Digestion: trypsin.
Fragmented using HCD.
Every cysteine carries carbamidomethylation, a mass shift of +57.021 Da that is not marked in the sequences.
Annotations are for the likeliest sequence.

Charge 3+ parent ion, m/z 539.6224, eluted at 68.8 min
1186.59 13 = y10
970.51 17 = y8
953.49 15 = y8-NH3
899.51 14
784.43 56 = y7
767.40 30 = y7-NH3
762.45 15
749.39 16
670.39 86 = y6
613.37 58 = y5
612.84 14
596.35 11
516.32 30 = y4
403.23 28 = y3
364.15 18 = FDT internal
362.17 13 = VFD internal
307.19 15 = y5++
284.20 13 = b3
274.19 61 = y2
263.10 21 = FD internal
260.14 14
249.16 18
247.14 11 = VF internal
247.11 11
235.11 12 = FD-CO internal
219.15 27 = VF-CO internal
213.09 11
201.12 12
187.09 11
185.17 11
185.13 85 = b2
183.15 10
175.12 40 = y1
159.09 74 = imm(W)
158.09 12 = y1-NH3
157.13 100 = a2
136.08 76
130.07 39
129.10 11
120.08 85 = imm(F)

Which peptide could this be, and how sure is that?
ALVFDTWNGPLEVR, 0.99